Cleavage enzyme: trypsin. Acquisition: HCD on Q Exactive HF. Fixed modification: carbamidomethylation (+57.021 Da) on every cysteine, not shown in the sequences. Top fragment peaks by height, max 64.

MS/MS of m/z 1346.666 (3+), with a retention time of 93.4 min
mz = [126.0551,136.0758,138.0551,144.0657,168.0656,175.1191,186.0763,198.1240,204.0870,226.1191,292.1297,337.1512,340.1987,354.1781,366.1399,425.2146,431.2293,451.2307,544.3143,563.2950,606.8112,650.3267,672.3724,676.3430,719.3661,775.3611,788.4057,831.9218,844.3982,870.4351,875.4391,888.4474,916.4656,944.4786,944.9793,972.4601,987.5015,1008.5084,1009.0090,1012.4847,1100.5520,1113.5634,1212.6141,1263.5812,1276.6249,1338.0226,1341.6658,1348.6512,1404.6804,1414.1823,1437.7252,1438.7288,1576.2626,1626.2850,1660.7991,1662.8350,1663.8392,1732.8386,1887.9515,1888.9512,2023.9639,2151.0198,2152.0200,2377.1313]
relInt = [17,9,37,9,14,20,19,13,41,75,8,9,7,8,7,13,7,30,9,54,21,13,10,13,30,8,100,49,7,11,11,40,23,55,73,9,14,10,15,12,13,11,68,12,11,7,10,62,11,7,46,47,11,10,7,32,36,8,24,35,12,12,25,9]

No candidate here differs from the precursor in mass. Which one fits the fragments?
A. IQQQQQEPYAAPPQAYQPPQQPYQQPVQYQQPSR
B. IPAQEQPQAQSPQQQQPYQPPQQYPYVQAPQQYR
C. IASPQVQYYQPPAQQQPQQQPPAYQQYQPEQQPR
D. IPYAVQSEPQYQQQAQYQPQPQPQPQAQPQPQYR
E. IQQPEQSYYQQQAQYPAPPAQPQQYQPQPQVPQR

Option D, IPYAVQSEPQYQQQAQYQPQPQPQPQAQPQPQYR. b and y ions that find a matching peak: 1 for A, 1 for B, 2 for C, 22 for D and 1 for E.

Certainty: 99%
Peak identities:
y6 788.4057
internal PQ 226.1191
y16^2+i 944.9793
y10 1212.6141
y16^2 944.4786
y4 563.2950
y14^2 831.9218
y12+i 1438.7288
y12 1437.7252
b8 888.4474
y14+i 1663.8392
y16+i 1888.9512
y14 1662.8350
y12^2 719.3661
internal QPQP 451.2307
b18+i 2152.0200
y16 1887.9515
y7 916.4656
y10^2 606.8112
y1 175.1191
y17^2+i 1009.0090
y8 987.5015
internal PQPQAQ 650.3267
internal QPQA 425.2146
internal PQPQPQ 676.3430
internal PQ-28 198.1240
b18 2151.0198
b10 1113.5634
b12 1404.6804
b8-18 870.4351
b11 1276.6249
y17^2 1008.5084
b6 672.3724
immonium Y 136.0758
b5 544.3143
internal QY 292.1297
internal QPQ 354.1781
b14 1660.7991
internal PYAV 431.2293